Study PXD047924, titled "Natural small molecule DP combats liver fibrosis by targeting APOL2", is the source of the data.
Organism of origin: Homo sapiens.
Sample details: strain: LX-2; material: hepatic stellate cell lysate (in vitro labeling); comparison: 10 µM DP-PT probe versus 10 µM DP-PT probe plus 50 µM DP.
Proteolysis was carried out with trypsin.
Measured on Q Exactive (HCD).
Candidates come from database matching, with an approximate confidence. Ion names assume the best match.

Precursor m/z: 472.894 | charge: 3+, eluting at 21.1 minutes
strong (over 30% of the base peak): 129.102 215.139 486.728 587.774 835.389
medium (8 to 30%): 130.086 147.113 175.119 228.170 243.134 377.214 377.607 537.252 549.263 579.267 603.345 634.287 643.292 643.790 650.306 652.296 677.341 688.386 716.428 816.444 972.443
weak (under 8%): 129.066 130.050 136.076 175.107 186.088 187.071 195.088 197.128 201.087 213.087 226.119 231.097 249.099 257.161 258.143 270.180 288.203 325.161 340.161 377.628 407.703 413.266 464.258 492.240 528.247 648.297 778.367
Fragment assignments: 175.119 [y1], 186.088 [GQ internal], 195.088 [HG internal], 213.087 [ET-H2O internal], 215.139 [a2], 231.097 [ET internal], 243.134 [b2], 340.161 [TTH internal], 377.214 [y3], 486.728 [y9^2], 492.240 [y4], 528.247 [y10-H2O^2], 537.252 [y10^2], 549.263 [y5], 579.267 [y11-NH3^2], 587.774 [y11^2], 643.292 [y12-H2O^2], 643.790 [y12-H2O^2 M+1], 650.306 [y6], 652.296 [y12^2], 778.367 [y7], 835.389 [y8], 972.443 [y9]
First choice: LETTHGQTGDTTR, probability 0.99
Molecular formula: C56H93N19O24
Monoisotopic mass: 1415.6641 Da
Intensity explained: 55%
Backbone bonds with an ion: 11 of 12
Protein: Filaggrin-2 (FLG2, Q5D862)
Position in protein: 2294-2306
Taxon: Homo sapiens
Order taken from the database: none